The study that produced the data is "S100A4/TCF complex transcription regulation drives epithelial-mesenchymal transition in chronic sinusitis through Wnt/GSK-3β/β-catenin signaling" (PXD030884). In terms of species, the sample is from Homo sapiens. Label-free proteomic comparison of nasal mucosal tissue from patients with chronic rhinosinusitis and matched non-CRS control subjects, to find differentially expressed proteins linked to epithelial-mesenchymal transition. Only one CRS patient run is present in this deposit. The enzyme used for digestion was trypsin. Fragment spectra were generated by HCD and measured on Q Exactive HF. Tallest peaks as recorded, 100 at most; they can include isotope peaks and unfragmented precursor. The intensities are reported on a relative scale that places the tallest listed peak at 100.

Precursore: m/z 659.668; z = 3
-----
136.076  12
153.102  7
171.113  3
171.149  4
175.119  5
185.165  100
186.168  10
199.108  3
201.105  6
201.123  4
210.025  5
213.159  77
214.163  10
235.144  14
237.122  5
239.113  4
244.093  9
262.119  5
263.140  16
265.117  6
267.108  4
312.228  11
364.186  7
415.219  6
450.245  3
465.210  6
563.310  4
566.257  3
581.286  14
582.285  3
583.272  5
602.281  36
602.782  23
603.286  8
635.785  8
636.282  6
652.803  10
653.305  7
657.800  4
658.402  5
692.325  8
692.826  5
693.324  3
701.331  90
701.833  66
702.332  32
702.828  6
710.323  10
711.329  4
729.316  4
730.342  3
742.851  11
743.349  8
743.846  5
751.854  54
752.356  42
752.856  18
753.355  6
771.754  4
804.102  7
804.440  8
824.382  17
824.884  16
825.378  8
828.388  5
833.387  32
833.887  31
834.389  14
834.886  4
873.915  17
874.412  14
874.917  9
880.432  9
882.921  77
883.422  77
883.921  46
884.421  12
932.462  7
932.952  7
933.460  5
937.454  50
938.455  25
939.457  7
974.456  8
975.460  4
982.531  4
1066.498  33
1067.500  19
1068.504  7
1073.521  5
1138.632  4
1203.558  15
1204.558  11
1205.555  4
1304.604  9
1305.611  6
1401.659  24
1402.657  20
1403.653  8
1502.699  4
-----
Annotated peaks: 175.12 [y1]; 450.25 [y3]; 581.29 [y4]; 710.32 [y5]; 880.43 [y7]; 937.45 [y8]; 1066.50 [y9]; 1203.56 [y10]; 602.28 [y10++]; 1304.60 [y11]; 652.80 [y11++]; 1401.66 [y12]; 701.33 [y12++]; 1502.70 [y13]; 751.85 [y13++]; 833.39 [y14++]; 882.92 [y15++]; 932.46 [y16++]; 213.16 [b2]; 312.23 [b3]; 742.85 [y13-H2O++]; 824.38 [y14-H2O++]; 873.92 [y15-H2O++]; 185.17 [a2]; 171.11 [internal GL]; 199.11 [internal TP]; 235.14 [internal VY-CO]; 237.12 [internal YT-CO]; 239.11 [internal TH]; 244.09 [internal EGG]; 263.14 [internal VY]; 265.12 [internal YT]; 267.11 [internal HE]; 364.19 [internal VYT]; 465.21 [internal PTHE]; 136.08 [imm(Y)]; 186.17 [a2 iso1]; 214.16 [b2 iso1]; 582.29 [y4 iso1]; 602.78 [y10++ iso1]; 603.29 [y10++ iso2]; 653.31 [y11++ iso1]; 701.83 [y12++ iso1]; 702.33 [y12++ iso2]; 702.83 [y12++ iso3]; 711.33 [y5 iso1]; 743.35 [y13-H2O++ iso1]; 743.85 [y13-H2O++ iso2]; 752.36 [y13++ iso1]; 752.86 [y13++ iso2]; 753.36 [y13++ iso3]; 824.88 [y14-H2O++ iso1]; 825.38 [y14-H2O++ iso2]; 833.89 [y14++ iso1]; 834.39 [y14++ iso2]; 834.89 [y14++ iso3]; 874.41 [y15-H2O++ iso1]; 874.92 [y15-H2O++ iso2]; 883.42 [y15++ iso1]; 883.92 [y15++ iso2]; 884.42 [y15++ iso3]; 938.46 [y8 iso1]; 939.46 [y8 iso2]; 1067.50 [y9 iso1]; 1068.50 [y9 iso2]; 1204.56 [y10 iso1]; 1205.56 [y10 iso2]; 1305.61 [y11 iso1]; 1402.66 [y12 iso1]; 1403.65 [y12 iso2]
Peptide: LVVYTPTHEGGLEMQFR
Match confidence: confident
Next best: nothing close
Modified residues: none
Matched intensity: 90%
Bond coverage: 14 of 16
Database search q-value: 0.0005
Source protein: Tenascin (TNC, P24821)
Location: 653-669
Taxon: Homo sapiens
Neutral mass: 1975.982 Da
Residues whose order the peaks leave open: G11-L12, Q15-F16